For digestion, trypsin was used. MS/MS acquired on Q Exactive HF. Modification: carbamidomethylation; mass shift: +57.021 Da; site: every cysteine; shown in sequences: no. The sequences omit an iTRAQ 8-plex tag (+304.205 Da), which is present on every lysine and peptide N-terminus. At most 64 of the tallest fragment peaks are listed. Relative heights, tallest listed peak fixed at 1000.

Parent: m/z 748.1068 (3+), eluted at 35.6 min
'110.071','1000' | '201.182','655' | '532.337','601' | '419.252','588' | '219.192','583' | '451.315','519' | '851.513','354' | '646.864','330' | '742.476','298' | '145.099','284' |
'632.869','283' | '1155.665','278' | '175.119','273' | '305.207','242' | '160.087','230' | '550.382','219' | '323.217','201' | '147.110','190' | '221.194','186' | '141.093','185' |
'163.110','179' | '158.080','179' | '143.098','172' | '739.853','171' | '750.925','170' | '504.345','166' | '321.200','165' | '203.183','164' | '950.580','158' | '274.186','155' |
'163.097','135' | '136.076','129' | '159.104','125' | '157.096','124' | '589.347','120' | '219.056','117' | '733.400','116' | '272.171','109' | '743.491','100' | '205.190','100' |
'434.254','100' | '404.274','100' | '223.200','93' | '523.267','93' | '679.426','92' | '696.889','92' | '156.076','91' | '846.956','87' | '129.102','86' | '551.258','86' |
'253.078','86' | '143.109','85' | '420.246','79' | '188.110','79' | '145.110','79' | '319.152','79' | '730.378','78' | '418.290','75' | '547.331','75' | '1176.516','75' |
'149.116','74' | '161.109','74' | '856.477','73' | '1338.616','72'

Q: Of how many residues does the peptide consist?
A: 16 residues in total.

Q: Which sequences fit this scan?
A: NIPLPTTGGHVTAEVK (confident, 99%)

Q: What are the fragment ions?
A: 110.071 H immonium | 419.252 b(1) | 451.315 y(1) | 504.345 a(2) | 532.337 b(2) | 550.382 y(2) | 551.258 int(PTTGGH) | 646.864 b(10)++ | 679.426 y(3) | 742.476 b(4) | 750.925 y(12)++ | 846.956 b(14)++ | 851.513 y(5) | 950.580 y(6) | 1155.665 b(9)